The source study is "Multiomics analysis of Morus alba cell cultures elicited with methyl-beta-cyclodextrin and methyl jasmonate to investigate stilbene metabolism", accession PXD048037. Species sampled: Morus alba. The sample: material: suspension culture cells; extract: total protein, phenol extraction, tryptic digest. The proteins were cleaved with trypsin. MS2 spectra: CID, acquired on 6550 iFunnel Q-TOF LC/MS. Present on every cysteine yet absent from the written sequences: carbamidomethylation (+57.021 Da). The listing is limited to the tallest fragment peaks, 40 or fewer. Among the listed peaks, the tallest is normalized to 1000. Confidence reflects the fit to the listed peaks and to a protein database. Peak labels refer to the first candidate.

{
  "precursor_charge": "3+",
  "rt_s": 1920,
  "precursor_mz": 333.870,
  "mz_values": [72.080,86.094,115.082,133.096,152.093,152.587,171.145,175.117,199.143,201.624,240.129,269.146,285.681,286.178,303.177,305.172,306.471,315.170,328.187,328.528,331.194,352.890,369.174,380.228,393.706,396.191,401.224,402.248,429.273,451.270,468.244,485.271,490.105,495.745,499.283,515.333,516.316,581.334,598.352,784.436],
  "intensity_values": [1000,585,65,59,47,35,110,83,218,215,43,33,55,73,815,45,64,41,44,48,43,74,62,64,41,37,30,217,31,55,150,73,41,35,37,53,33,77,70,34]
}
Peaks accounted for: y1 +R = 175.117, y3 +GA = 303.177, y3²⁺ = 152.093, y4 +V = 402.248, y4²⁺ = 201.624, y5 +L = 515.333, b2 +VV = 199.143, b4 +DK(+43.01) = 485.271, b5 +L = 598.352, y7-NH3 = 784.436, b4-NH3 = 468.244, b5-NH3 = 581.334, a3 = 286.178, int(VDK(+43.01)L) = 499.283, imm. V = 72.080, imm. L/I = 86.094
Putative peptide: VVDK(+43.01)LVGAR
Est. probability: 0.90
Calculated mass: 998.5873 Da; Intensity explained: 76%; Backbone bonds with an ion: 5 of 8; Protein match: Thioredoxin H-type 1 (L484_021898, W9S3Z3); Observed mass: 998.588 Da; Order not shown by the fragments: D3-K4, G7-A8